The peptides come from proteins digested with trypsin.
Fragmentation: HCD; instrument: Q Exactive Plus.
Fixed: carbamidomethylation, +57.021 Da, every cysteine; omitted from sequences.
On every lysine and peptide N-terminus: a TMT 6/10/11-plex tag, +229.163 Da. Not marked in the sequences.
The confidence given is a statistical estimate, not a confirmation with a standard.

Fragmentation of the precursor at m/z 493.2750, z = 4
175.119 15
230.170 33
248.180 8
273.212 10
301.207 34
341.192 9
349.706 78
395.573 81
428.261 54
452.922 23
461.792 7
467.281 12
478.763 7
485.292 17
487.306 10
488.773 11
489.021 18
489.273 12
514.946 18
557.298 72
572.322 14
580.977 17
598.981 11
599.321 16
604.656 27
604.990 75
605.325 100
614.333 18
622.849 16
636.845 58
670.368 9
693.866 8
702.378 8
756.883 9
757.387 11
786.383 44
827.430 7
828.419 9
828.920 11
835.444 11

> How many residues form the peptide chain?
It contains 14 residues.

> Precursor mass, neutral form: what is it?
From (m/z − 1.00728) × 4 we get 1969.071 Da.

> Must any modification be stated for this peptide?
No.

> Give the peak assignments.
175.119 y1, 428.261 y4, 349.706 y6 2+, 395.573 y8 3+, 452.922 y10 3+, 835.444 y13 2+, 557.298 y13 3+, 301.207 b1, 485.292 b3, 614.333 b4, 786.383 b6, 572.322 b7 2+, 636.845 b8 2+, 693.866 b9 2+, 514.946 b10 3+, 599.321 b13 3+, 341.192 y6-NH3 2+, 670.368 y10-NH3 2+, 467.281 b3-H2O, 273.212 a1, 488.773 precursor-H2O 4+, 489.021 precursor-NH3 4+, 487.306 KE internal, 230.170 whole tag, 489.273 precursor-NH3 4+ isotope

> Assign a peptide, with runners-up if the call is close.
APSEGDKENRPVGR
How sure: 0.99

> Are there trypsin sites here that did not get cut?
Yes: after K7 (1 in all).

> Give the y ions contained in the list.
y1, y4, y6, y8, y10 and y13.